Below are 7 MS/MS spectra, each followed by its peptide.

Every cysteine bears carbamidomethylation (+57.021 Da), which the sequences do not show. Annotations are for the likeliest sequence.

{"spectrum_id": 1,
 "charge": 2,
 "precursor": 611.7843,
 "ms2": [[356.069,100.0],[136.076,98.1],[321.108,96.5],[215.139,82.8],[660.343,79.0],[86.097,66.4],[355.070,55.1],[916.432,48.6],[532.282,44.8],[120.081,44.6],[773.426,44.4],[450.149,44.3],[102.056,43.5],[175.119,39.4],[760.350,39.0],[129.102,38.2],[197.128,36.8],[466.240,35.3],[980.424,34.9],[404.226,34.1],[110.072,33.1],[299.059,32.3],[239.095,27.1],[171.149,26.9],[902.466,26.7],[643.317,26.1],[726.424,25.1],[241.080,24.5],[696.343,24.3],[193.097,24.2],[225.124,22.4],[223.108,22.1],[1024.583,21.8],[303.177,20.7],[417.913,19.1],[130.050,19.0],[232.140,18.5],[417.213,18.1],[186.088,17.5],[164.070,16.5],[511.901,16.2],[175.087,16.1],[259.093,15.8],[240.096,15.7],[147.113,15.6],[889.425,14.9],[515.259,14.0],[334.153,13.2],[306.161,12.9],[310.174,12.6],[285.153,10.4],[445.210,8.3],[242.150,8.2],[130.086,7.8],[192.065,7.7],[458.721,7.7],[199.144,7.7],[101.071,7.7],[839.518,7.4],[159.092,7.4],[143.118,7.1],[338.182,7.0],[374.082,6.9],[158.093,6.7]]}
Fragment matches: 175.119 -> y1 +R | 338.182 -> y2 +Y | 466.240 -> y4 +GA | 760.350 -> y6 +M[Oxidation]F | 980.424 -> y8 +GY | 158.093 -> y1-NH3 | 696.343 -> y6-CH4SO | 916.432 -> y8-CH4SO | 225.124 -> b2-H2O | 445.210 -> b4-H2O | 102.056 -> a1 | 215.139 -> a2 | 86.097 -> imm L/I | 120.081 -> imm F | 136.076 -> imm Y
Putative IDs:
  EIGYM[Oxidation]FGAYR (0.99)
Elemental formula: C56H79N13O16S
Source protein: Glutamate dehydrogenase (SMACR_07546, A0A8S9A0U9)
Location: 161-170
Taxon: Sordaria macrospora
Precursor neutral mass: 1221.554 Da
Stretches of unproven order: E1-I2, G3-Y4, M5-F6, G7-A8

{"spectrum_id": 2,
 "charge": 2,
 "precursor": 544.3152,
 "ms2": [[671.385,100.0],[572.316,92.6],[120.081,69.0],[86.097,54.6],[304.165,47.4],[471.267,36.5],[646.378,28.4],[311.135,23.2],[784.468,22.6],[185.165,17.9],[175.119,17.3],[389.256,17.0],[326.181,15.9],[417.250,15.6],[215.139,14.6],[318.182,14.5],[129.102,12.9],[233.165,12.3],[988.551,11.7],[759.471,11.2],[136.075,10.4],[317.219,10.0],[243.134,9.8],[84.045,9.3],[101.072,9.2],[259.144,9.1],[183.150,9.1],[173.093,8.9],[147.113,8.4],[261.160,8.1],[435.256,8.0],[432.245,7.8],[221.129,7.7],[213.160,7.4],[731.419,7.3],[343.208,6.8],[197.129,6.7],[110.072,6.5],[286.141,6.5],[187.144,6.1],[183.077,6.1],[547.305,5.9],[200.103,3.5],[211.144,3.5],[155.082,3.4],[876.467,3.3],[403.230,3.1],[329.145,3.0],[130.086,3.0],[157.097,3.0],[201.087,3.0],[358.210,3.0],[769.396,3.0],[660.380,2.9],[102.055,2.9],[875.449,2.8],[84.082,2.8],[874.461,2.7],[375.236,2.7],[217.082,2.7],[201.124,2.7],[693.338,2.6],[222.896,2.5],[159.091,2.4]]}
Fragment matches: 175.119 -> y1 +R | 343.208 -> y3 +PA | 471.267 -> y5 +GA | 572.316 -> y6 +T | 671.385 -> y7 +V | 784.468 -> y8 +I | 988.551 -> y10 +GF | 157.097 -> b2 +VG | 304.165 -> b3 +F | 417.250 -> b4 +I | 326.181 -> y3-NH3 | 129.102 -> a2 | 389.256 -> a4 | 185.165 -> int(IV-CO) | 201.124 -> int(VT) | 213.160 -> int(IV) | 233.165 -> int(FI-CO) | 261.160 -> int(FI) | 318.182 -> int(GFI) | 86.097 -> imm L/I | 120.081 -> imm F
Putative IDs:
  VGFIVTGAPAR (0.99)
Elemental formula: C50H82N14O13
Source protein: Aminomethyltransferase (SMACR_04291, A0A8S9A1M3)
Location: 382-392
Taxon: Sordaria macrospora
Precursor neutral mass: 1086.616 Da
Stretches of unproven order: G7-A8, P9-A10

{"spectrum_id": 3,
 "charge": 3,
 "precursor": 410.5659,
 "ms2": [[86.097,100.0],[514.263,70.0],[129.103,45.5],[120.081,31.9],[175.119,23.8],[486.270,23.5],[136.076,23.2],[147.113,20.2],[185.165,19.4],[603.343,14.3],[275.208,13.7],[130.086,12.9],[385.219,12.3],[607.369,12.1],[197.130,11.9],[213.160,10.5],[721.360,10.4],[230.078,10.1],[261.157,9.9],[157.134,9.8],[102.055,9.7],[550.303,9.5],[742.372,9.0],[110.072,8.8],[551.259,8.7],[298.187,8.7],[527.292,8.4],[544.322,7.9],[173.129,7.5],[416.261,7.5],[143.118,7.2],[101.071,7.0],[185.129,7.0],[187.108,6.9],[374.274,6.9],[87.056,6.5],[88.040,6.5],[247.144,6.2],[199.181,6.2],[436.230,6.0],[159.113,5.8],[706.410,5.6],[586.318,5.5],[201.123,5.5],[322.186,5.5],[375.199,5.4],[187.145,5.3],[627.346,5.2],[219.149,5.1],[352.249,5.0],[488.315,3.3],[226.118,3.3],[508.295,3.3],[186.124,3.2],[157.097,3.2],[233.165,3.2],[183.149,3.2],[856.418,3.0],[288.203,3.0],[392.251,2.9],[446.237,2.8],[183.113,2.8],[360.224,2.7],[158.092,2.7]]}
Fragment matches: 147.113 -> y1 +K | 261.157 -> y3 +GG | 375.199 -> y5 +GG | 446.237 -> y6 +A | 129.103 -> y1-H2O | 130.086 -> y1-NH3 | 186.124 -> y2-H2O | 187.108 -> y2-NH3 | 219.149 -> b4-H2O^2 | 86.097 -> imm L/I | 87.056 -> imm N | 102.055 -> imm E
Putative IDs:
  KINVELSAGGGGK (0.90)
Elemental formula: C52H92N16O18
Source protein: RRM domain-containing protein (SMACR_09070, A0A8S9A7W5)
Location: 231-243
Taxon: Sordaria macrospora
Precursor neutral mass: 1228.676 Da
Stretches of unproven order: K1-S7

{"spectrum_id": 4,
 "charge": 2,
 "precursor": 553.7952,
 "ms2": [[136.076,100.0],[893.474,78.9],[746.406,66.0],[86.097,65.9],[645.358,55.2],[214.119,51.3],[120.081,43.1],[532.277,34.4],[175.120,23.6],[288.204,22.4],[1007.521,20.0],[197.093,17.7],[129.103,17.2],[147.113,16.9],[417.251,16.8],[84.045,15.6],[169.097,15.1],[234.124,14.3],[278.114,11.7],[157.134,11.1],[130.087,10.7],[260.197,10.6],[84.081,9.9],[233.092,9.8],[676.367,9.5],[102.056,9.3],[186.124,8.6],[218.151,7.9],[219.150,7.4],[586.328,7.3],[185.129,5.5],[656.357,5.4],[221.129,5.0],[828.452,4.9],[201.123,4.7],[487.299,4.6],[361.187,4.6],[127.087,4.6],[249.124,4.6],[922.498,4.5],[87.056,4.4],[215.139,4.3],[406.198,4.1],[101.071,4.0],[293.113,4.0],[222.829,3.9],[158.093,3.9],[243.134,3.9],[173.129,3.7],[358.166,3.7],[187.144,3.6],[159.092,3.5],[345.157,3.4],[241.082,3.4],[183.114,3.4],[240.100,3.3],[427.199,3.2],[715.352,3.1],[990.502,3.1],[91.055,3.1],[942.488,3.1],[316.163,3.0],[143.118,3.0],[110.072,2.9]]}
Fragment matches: 175.120 -> y1 +R | 288.204 -> y2 +I | 417.251 -> y3 +E | 532.277 -> y4 +D | 645.358 -> y5 +I | 746.406 -> y6 +T | 893.474 -> y7 +F | 1007.521 -> y8 +N | 214.119 -> b2 +VN | 361.187 -> b3 +F | 158.093 -> y1-NH3 | 990.502 -> y8-NH3 | 197.093 -> b2-NH3 | 186.124 -> a2 | 187.144 -> int(TI-CO) | 215.139 -> int(TI) | 221.129 -> int(FT-CO) | 243.134 -> int(EI) | 249.124 -> int(FT) | 84.045 -> imm E-H2O | 86.097 -> imm L/I | 87.056 -> imm N | 102.056 -> imm E | 120.081 -> imm F
Putative IDs:
  VNFTIDEIR (0.99)
Elemental formula: C49H79N13O16
Source protein: Elongation factor 2 (SMACR_00852, A0A8S9A7J5)
Location: 2-10
Taxon: Sordaria macrospora
Precursor neutral mass: 1105.576 Da
Stretches of unproven order: none

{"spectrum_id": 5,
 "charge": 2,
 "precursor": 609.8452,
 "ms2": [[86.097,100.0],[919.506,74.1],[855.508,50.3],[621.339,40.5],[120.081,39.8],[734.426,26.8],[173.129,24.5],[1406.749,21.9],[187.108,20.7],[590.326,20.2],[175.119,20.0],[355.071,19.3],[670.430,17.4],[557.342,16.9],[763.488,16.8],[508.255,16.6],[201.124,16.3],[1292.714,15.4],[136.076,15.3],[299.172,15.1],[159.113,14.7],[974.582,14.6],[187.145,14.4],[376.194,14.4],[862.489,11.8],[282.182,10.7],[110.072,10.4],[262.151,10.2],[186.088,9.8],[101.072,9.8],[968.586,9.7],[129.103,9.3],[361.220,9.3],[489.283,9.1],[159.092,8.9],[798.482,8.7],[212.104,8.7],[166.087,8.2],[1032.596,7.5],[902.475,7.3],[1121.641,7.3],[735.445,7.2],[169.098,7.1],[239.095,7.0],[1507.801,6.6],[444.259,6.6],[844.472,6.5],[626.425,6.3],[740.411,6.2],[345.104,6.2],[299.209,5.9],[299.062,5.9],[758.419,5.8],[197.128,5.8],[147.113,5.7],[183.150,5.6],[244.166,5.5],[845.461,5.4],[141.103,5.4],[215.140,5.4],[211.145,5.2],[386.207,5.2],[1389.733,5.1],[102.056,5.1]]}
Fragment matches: 175.119 -> y1 +R | 361.220 -> y3 +SV | 508.255 -> y4 +M[Oxidation] | 621.339 -> y5 +I | 734.426 -> y6 +I | 862.489 -> y7 +Q | 919.506 -> y8 +G | 1032.596 -> y9 +I | 187.108 -> b2 +VS | 444.259 -> y4-CH4SO | 557.342 -> y5-CH4SO | 670.430 -> y6-CH4SO | 798.482 -> y7-CH4SO | 844.472 -> y7-H2O | 845.461 -> y7-NH3 | 855.508 -> y8-CH4SO | 902.475 -> y8-NH3 | 968.586 -> y9-CH4SO | 169.098 -> b2-H2O | 282.182 -> b3-H2O | 159.113 -> a2 | 173.129 -> int(SI-CO) | 186.088 -> int(GQ) | 201.124 -> int(SI) | 299.172 -> int(IGQ) | 386.207 -> int(SIGQ) | 86.097 -> imm L/I | 101.072 -> imm Q
Putative IDs:
  VSIGQIIM[Oxidation]SVR (0.99)
Elemental formula: C52H95N15O16S
Source protein: Uncharacterized protein (SMACR_05514, A0A8S8ZXK1)
Location: 129-139
Taxon: Sordaria macrospora
Precursor neutral mass: 1217.676 Da
Stretches of unproven order: V1-S2, S9-V10

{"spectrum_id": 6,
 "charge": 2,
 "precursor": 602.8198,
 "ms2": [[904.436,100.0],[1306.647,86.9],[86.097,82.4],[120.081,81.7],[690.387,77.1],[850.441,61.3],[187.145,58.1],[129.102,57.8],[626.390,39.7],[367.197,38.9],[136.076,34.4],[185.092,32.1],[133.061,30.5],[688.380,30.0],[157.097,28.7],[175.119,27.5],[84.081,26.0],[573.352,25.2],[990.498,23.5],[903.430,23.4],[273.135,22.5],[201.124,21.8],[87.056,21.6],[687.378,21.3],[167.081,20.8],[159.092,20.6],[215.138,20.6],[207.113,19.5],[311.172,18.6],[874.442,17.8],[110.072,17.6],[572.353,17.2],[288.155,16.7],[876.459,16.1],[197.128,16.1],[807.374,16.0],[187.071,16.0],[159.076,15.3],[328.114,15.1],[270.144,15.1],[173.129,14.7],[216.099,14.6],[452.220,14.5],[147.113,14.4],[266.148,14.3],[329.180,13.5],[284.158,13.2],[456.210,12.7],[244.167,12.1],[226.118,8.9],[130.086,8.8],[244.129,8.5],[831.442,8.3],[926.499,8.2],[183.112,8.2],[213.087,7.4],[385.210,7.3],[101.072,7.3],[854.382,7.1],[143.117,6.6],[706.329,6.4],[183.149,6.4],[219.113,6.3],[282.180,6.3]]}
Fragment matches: 147.113 -> y1 +K | 690.387 -> y6 | 876.459 -> y7 +W | 990.498 -> y8 +N | 215.138 -> b2 +LT | 329.180 -> b3 +N | 129.102 -> y1-H2O | 130.086 -> y1-NH3 | 197.128 -> b2-H2O | 311.172 -> b3-H2O | 187.145 -> a2 | 84.081 -> imm K-NH3 | 86.097 -> imm L/I | 87.056 -> imm N | 159.092 -> imm W
Putative IDs:
  LTNWPM[Oxidation]VSLK (0.90)
Elemental formula: C55H89N13O15S
Source protein: Extracellular serine-rich protein (SMACR_08770, A0A8S8ZLK9)
Location: 591-600
Taxon: Sordaria macrospora
Precursor neutral mass: 1203.625 Da
Stretches of unproven order: L1-T2, P5-L9

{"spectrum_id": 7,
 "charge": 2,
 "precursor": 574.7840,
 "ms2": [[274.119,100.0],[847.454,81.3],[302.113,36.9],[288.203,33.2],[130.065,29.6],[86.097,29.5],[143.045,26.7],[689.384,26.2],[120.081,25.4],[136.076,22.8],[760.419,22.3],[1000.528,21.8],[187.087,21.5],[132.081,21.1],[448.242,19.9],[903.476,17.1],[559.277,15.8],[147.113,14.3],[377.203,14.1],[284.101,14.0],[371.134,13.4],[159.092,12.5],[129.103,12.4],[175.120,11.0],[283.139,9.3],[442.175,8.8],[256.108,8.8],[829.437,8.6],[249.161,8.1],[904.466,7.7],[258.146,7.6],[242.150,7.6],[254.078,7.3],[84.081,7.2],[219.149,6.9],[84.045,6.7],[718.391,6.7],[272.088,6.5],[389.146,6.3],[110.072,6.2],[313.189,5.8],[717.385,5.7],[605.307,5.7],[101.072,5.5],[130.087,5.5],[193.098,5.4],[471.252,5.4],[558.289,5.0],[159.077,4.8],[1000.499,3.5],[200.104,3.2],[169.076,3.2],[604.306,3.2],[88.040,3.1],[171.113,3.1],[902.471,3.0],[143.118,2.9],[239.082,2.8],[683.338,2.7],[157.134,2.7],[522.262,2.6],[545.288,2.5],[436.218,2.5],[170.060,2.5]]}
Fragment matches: 147.113 -> y1 +K | 377.203 -> y3 +TE | 448.242 -> y4 +A | 689.384 -> y6 +IQ | 760.419 -> y7 +A | 847.454 -> y8 +S | 302.113 -> b2 +DW | 389.146 -> b3 +S | 129.103 -> y1-H2O | 130.087 -> y1-NH3 | 258.146 -> y2-H2O | 558.289 -> y5-H2O | 559.277 -> y5-NH3 | 829.437 -> y8-H2O | 284.101 -> b2-H2O | 371.134 -> b3-H2O | 442.175 -> b4-H2O | 88.040 -> a1 | 274.119 -> a2 | 159.077 -> int(SA) | 200.104 -> int(QA) | 242.150 -> int(IQ) | 313.189 -> int(AIQ) | 84.045 -> imm E-H2O | 84.081 -> imm K-NH3 | 86.097 -> imm L/I | 101.072 -> imm Q | 159.092 -> imm W
Putative IDs:
  DWSAIQATEK (0.99)
Elemental formula: C50H77N13O18
Source protein: GOLD domain-containing protein (SMACR_04031, A0A8S8ZSP5)
Location: 132-141
Taxon: Sordaria macrospora
Precursor neutral mass: 1147.553 Da
Stretches of unproven order: D1-W2, I5-Q6, T8-E9

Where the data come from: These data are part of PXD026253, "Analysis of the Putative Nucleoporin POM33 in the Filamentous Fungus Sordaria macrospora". The biological source of the sample is Sordaria macrospora. Protease used: trypsin. Measurements were performed with Q Exactive HF as the instrument. The peak lists were processed by MaxQuant, which moves fragments of known charge to their 1+ m/z.